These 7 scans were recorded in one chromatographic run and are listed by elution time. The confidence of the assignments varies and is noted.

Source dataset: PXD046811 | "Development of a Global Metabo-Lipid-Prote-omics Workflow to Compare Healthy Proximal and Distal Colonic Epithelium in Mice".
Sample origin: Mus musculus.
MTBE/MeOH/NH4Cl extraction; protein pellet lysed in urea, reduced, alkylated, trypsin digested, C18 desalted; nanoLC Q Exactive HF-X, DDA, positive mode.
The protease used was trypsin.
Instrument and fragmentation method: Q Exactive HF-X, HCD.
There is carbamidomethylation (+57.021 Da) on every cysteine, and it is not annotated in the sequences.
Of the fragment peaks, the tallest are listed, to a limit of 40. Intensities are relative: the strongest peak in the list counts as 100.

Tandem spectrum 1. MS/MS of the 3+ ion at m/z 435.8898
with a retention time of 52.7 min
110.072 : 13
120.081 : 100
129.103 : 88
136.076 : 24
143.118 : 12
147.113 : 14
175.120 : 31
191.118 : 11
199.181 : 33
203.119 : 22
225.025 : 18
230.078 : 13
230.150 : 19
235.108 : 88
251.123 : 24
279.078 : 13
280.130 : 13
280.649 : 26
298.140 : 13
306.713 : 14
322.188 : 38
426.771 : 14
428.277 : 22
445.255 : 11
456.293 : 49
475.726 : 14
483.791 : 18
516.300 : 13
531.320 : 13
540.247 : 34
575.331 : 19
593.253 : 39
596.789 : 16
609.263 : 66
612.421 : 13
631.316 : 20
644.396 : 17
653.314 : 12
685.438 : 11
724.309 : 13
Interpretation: LLEFQN[Deamidated]DRGGR
Reliability: 85%
Other contenders: LLEFQ[Deamidated]NDRGGR - 5%
Explained intensity: 24%
What each peak is under the best match:
120.081 → imm. F
175.120 → y1
199.181 → a2
280.649 → y5^2
475.726 → y8^2
540.247 → y9^2
596.789 → y10^2

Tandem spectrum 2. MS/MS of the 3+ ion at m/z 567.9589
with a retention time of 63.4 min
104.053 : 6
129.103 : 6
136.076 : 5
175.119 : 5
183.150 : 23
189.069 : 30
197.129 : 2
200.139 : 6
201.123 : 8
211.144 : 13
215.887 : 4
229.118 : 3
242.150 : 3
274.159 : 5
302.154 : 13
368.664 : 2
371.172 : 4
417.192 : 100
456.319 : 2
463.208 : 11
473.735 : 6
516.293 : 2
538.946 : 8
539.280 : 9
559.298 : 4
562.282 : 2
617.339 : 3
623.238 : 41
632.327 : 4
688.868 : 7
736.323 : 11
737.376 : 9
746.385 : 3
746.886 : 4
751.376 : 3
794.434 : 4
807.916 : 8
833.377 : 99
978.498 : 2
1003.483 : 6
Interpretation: none found

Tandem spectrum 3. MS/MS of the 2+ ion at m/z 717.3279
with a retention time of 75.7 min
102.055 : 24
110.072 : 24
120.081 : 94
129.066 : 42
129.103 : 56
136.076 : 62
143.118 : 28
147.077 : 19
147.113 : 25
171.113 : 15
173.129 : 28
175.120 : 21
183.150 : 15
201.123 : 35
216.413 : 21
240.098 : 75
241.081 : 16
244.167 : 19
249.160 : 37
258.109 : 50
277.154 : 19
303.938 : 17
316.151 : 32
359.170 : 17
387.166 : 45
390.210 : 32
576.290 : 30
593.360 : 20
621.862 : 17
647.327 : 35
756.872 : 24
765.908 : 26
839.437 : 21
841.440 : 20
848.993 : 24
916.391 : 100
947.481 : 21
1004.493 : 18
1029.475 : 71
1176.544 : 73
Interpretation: EQFLD[Dehydrated]GDAWTNR
Reliability: 45%
Other contenders: EQFLDGD[Dehydrated]AWTNR - 45%
Protein: Calreticulin (Calr, P14211)
What each peak is under the best match:
102.055 → a1
120.081 → imm. F
175.120 → y1
240.098 → b2-H2O
241.081 → b2-NH3
258.109 → b2
359.170 → int AWT
387.166 → b3-H2O
390.210 → y3
576.290 → y4
647.327 → y5
916.391 → y8
1029.475 → y9
1176.544 → y10

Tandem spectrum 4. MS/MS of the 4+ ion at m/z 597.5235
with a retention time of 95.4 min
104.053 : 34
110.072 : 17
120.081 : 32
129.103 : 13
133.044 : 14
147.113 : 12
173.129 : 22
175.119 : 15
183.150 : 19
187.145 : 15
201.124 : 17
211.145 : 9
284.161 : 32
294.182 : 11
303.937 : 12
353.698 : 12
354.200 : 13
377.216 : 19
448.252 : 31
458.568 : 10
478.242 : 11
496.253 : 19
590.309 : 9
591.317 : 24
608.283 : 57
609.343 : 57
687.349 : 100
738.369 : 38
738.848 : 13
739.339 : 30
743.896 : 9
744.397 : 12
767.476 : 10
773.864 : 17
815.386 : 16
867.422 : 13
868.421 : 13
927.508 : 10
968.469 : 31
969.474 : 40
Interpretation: MMDKVEFVHMLN[Deamidated]ATMCATTR
Reliability: 60%
Other contenders: MMDKVEFVHMLNATMCATTR picked at isotope +1 - 10%
What each peak is under the best match:
104.053 → imm. M
110.072 → imm. H
120.081 → imm. F
133.044 → imm. C(cam)
175.119 → y1
377.216 → y3
448.252 → y4
608.283 → y5
738.848 → b12^2

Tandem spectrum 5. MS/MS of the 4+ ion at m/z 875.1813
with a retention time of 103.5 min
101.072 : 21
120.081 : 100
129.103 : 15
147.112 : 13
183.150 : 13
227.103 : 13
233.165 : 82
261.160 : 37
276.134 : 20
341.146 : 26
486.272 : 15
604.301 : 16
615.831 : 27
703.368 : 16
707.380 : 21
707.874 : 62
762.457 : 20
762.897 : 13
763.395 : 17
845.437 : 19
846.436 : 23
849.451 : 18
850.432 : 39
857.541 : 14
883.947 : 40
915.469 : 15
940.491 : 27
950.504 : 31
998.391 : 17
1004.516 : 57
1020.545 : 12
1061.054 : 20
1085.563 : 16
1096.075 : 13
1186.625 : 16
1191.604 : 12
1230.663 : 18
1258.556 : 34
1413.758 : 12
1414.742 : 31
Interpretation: FILDGWHEMEPENPLFQPSPSMN[Deamidated]NLVAQKK
Reliability: 25%
Other contenders: FILDGWHEMEPENPLFQPSPSMNN[Deamidated]LVAQKK - 25%
What each peak is under the best match:
101.072 → imm. Q
120.081 → imm. F
129.103 → y1-H2O
147.112 → y1
227.103 → int EP
233.165 → a2
261.160 → b2
276.134 → int FQ
341.146 → int PEN
486.272 → int PLFQ
615.831 → y11^2
707.874 → y13^2
762.897 → y14-H2O^2
763.395 → y14-NH3^2
845.437 → y15^2
950.504 → y17^2
1230.663 → y11
1258.556 → b10
1414.742 → y13

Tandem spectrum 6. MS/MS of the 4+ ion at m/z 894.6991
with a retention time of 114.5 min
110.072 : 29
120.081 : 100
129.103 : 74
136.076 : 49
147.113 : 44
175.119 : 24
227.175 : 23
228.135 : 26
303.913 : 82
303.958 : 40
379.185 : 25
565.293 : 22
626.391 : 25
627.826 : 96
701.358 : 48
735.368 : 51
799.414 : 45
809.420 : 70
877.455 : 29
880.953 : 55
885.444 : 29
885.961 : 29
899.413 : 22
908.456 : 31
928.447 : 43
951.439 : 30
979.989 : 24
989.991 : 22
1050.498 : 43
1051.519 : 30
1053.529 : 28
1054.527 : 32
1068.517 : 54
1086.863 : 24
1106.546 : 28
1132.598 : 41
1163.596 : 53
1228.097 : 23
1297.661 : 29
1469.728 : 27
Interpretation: ARREEDGIVLDFPVYPTFPQDFHEVEDLIK picked at isotope +1
Reliability: 80%
What each peak is:
110.072 → imm. H
120.081 → imm. F
129.103 → y1-H2O
136.076 → imm. Y
147.113 → y1
227.175 → int LI
379.185 → b6^2
565.293 → y9^2
627.826 → b11^2
701.358 → b12^2
735.368 → y12^2
799.414 → b14^2
880.953 → b15^2
979.989 → b17^2
1053.529 → b18^2
1469.728 → y12

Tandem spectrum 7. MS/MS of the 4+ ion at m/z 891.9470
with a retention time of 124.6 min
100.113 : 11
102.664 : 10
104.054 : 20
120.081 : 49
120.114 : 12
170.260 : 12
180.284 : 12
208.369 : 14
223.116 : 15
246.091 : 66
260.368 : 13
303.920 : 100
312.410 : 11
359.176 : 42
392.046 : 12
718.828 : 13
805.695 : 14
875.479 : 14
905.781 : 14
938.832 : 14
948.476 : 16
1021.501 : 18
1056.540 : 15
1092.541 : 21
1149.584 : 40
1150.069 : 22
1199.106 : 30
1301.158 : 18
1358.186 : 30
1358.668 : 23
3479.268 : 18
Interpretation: MNLASSFVNGFVNAAFGQDKLLTDDGN[Deamidated]KWLYK
Reliability: 45%
Other contenders: MNLASSFVNGFVN[Deamidated]AAFGQDKLLTDDGNKWLYK - 35%; MNLASSFVNGFVNAAFGQ[Deamidated]DKLLTDDGNKWLYK - 5%
Protein: 26S proteasome non-ATPase regulatory subunit 2 (Psmd2, Q8VDM4)
What each peak is under the best match:
104.054 → imm. M
120.081 → imm. F
246.091 → b2
359.176 → b3
905.781 → y24^3
1021.501 → y17^2
1092.541 → y19^2
1149.584 → y20^2
1199.106 → y21^2
1301.158 → y23^2
1358.186 → y24^2